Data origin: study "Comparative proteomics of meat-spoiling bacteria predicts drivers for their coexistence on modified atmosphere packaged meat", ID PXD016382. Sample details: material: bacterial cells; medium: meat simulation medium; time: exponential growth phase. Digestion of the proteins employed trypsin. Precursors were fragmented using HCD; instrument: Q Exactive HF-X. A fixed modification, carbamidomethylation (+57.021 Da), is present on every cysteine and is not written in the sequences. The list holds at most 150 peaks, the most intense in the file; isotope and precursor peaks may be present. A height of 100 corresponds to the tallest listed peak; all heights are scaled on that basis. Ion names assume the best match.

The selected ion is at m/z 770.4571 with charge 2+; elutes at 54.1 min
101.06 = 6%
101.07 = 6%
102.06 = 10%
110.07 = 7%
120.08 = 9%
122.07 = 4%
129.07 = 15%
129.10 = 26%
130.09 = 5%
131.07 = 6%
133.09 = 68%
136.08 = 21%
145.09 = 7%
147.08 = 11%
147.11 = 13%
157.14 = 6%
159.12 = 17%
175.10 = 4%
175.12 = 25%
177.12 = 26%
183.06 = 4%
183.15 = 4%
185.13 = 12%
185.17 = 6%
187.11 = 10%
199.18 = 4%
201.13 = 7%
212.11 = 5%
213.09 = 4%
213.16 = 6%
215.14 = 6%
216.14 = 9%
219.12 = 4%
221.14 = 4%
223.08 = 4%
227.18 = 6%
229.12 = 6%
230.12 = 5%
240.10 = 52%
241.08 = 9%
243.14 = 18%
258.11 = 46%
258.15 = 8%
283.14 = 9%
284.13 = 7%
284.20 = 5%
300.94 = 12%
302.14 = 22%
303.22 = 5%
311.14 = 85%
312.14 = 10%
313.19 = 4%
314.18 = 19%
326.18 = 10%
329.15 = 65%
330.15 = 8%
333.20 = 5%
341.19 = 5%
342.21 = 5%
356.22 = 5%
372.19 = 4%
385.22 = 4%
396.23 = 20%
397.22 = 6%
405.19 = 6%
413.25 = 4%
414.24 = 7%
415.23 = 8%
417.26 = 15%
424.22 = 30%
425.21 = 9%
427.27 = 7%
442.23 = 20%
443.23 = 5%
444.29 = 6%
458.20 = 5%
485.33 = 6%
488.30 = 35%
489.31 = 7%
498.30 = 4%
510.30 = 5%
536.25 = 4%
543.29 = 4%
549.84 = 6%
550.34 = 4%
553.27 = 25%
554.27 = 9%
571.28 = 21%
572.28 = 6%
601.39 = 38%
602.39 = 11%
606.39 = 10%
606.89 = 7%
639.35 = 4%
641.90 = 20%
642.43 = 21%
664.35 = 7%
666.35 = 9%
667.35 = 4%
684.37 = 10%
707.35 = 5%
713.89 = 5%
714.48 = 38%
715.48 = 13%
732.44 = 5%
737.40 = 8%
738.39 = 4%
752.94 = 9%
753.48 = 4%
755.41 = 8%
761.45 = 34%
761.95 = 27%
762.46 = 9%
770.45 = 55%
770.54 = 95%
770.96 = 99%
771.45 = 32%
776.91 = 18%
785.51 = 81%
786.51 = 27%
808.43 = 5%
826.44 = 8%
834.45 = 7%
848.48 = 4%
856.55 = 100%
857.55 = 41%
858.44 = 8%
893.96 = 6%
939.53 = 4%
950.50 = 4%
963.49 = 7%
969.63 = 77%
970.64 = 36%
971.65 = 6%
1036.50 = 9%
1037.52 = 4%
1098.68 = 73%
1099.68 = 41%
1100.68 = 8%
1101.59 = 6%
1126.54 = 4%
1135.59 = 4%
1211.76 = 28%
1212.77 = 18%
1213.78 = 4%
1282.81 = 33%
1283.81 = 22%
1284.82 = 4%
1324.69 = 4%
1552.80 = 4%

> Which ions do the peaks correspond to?
175.12,y1 +R
303.22,y2 +K
417.26,y3 +N
488.30,y4 +A
601.39,y5 +L
714.48,y6 +L
785.51,y7 +A
856.55,y8 +A
969.63,y9 +L
1098.68,y10 +E
549.84,y10^2+
1211.76,y11 +L
606.39,y11^2+
1282.81,y12 +A
641.90,y12^2+
258.11,b2 +EQ
329.15,b3 +A
442.23,b4 +L
571.28,b5 +E
684.37,b6 +L
755.41,b7 +A
826.44,b8 +A
939.53,b9 +L
240.10,b2-18
241.08,b2-17
311.14,b3-18
424.22,b4-18
425.21,b4-17
553.27,b5-18
666.35,b6-18
737.40,b7-18
808.43,b8-18
102.06,a1
230.12,a2
414.24,a4
543.29,a5
761.45,p-18^2+
157.14,AL-28 internal
185.13,AL internal
199.18,LL-28 internal
227.18,LL internal
243.14,LE internal
313.19,QAL internal
314.18,ALE internal
356.22,LEL internal
101.07,imm. Q
312.14,b3-18 iso1
330.15,b3 iso1
443.23,b4 iso1
489.31,y4 iso1
550.34,y10^2+ iso1
572.28,b5 iso1
602.39,y5 iso1
606.89,y11^2+ iso1
667.35,b6-18 iso1
715.48,y6 iso1
738.39,b7-18 iso1
761.95,p-18^2+ iso1
762.46,p-18^2+ iso2
786.51,y7 iso1
857.55,y8 iso1
970.64,y9 iso1
1099.68,y10 iso1
1100.68,y10 iso2
1212.77,y11 iso1
1213.78,y11 iso2
1283.81,y12 iso1
1284.82,y12 iso2

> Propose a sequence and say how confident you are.
* EQALELAALLANKR: 99%